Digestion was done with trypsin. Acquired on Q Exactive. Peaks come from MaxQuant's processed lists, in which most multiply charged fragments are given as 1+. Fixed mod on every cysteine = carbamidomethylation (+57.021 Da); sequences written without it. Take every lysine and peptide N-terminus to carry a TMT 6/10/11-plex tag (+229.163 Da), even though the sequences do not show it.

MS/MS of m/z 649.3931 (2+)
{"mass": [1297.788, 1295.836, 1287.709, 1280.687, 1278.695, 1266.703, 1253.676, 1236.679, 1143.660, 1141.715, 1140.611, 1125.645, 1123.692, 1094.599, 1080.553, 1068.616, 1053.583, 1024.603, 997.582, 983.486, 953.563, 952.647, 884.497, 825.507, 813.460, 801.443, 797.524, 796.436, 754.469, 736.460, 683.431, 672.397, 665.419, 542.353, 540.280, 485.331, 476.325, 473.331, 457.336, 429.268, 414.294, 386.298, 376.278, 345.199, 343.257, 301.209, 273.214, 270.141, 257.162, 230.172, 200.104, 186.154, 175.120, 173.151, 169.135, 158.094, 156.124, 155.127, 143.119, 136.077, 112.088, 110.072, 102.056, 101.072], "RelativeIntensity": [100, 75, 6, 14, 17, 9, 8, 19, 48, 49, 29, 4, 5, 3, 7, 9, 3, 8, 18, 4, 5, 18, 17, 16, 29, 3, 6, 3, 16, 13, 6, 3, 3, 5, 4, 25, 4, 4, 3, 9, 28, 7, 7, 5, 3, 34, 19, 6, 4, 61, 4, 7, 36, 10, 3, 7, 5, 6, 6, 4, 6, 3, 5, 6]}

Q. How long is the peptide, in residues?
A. 11 residues.

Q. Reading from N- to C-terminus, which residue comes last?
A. That is arginine (R).

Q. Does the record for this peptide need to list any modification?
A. Negative.

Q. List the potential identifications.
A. ALAPTAAQAVR (confidence 99%)

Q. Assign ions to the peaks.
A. 101.072 -> immonium Q, 112.088 -> immonium R-NH3, 158.094 -> y1-NH3, 175.120 -> y1, 230.172 -> whole tag, 257.162 -> y2-NH3, 273.214 -> a1, 301.209 -> b1, 386.298 -> a2, 414.294 -> b2, 457.336 -> a3, 485.331 -> b3, 540.280 -> int. PTAAQA, 665.419 -> b5-H2O, 683.431 -> b5, 736.460 -> b6-H2O, 754.469 -> b6, 796.436 -> y8-NH3, 813.460 -> y8, 825.507 -> b7, 884.497 -> y9, 953.563 -> b8, 997.582 -> y10, 1024.603 -> b9, 1297.788 -> p

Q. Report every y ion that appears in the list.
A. y1, y8, y9 and y10.